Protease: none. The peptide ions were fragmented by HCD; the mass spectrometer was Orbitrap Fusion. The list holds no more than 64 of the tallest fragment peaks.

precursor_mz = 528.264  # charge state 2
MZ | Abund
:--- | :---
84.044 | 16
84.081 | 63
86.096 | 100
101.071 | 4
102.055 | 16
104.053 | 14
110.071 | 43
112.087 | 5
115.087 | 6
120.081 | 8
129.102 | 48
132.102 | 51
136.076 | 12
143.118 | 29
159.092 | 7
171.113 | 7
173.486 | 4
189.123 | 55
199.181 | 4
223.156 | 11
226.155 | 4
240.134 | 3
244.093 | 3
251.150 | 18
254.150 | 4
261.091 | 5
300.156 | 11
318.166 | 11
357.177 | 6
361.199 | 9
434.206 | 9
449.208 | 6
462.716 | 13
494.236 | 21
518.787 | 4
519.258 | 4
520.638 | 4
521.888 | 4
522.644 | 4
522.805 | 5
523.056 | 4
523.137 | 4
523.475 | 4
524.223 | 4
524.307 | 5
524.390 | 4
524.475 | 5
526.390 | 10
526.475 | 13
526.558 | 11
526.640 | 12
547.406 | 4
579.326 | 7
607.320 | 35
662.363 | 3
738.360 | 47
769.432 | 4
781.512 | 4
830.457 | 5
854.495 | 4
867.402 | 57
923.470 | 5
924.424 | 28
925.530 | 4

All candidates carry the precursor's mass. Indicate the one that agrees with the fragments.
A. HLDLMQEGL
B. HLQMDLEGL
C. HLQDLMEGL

C = HLQDLMEGL.

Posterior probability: 99%
Fragment annotation: 84.044 is imm E-H2O, 86.096 is imm L/I, 101.071 is imm Q, 102.055 is imm E, 104.053 is imm M, 110.071 is imm H, 132.102 is y1, 171.113 is y2-H2O, 189.123 is y2, 223.156 is a2, 244.093 is int. QD, 251.150 is b2, 261.091 is int. ME, 300.156 is y3-H2O, 318.166 is y3, 357.177 is int. LQD, 361.199 is b3-H2O, 434.206 is b7^2, 449.208 is y4, 462.716 is b8^2, 494.236 is b4, 519.258 is precursor-H2O^2, 579.326 is a5, 607.320 is b5, 738.360 is b6, 867.402 is b7, 924.424 is b8